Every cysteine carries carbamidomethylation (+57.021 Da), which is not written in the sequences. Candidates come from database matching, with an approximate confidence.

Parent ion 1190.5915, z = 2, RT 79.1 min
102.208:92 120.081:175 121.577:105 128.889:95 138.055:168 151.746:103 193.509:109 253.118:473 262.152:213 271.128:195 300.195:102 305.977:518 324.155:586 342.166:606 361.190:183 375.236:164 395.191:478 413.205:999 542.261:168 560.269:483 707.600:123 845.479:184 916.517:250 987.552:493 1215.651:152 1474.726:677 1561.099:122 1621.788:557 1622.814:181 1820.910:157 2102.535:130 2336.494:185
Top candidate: [Acetyl]-EVAAFAQFGSDLDAATQQLLSR, likely, 75%; or anything else, unlikely, 25%
Neutral mass: 2379.168 Da
Explained peaks:
  120.081 immonium F
  253.118 b2-18
  262.152 y2
  271.128 b2
  324.155 b3-18
  342.166 b3
  375.236 y3
  395.191 b4-18
  413.205 b4
  542.261 b5-18
  560.269 b5
  845.479 y7
  916.517 y8
  987.552 y9
  1215.651 y11
  1474.726 y14
  1621.788 y15
  1820.910 y17

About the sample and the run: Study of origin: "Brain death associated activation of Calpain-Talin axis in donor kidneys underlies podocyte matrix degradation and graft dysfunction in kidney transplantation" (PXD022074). This one is from Homo sapiens. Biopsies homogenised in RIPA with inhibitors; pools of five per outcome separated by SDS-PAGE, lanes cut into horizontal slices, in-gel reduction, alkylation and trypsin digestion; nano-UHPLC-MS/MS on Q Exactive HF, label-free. Experimental condition: run type: fraction series; material: kidney cortex biopsy, pooled; fraction: gel slice 12. Enzymatic digestion was performed using trypsin. Instrument used: Q Exactive HF.